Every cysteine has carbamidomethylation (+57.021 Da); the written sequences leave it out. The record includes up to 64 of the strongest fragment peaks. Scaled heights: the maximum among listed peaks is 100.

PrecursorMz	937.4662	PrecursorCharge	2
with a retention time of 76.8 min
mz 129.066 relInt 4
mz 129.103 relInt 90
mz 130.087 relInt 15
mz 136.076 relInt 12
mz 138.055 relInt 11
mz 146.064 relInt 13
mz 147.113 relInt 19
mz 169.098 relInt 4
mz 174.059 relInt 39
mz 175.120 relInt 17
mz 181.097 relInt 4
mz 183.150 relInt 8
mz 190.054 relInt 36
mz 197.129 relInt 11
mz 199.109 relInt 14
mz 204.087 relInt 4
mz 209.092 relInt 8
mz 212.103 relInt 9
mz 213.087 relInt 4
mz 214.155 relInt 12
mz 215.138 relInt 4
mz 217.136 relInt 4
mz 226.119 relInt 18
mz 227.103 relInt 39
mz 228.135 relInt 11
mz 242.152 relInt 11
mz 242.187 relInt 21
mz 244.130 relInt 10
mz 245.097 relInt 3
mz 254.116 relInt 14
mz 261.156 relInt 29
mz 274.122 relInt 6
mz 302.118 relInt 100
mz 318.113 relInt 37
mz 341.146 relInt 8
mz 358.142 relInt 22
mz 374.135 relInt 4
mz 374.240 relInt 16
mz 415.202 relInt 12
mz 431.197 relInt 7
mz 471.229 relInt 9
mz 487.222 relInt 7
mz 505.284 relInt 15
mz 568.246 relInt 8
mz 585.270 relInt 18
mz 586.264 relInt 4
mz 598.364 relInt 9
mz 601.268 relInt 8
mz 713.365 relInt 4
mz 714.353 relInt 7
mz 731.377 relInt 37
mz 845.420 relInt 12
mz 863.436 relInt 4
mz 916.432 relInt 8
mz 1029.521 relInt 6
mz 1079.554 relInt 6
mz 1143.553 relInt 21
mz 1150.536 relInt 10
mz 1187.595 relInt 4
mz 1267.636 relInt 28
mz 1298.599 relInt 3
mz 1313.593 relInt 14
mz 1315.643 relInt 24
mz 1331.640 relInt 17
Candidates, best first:
  (+42.01)-MQLKPM(+15.99)EINPEMLNK: uncertain, 60%
  (+42.01)-M(+15.99)QLKPMEINPEMLNK: uncertain, 40%
These differ only in where the modification sits.
Measured neutral mass: 1872.918 Da
Peak assignments (top candidate): y1 (147.113), y2 (261.156), y3 (374.240), y4 (505.284), y6 (731.377), y7 (845.420), y11 (1331.640), b1 (174.059), b2 (302.118), b3 (415.202), b7 (916.432), b8 (1029.521), b9 (1143.553), y1-18 (129.103), y1-17 (130.087), y2-17 (244.130), y6-18 (713.365), y6-17 (714.353), y11-64 (1267.636), b9-64 (1079.554), a1 (146.064), a2 (274.122), int. NPE (341.146), int. PEM (358.142), int. PEML (471.229), int. PM(+15.99)EI (487.222), int. PEMLN (585.270), int. PM(+15.99)EIN (601.268)

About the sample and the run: Source organism: Felis catus. Recorded for this sample: material: brain tissue; health: healthy. Digestion enzyme: trypsin. Data were collected with HCD fragmentation on Q Exactive HF.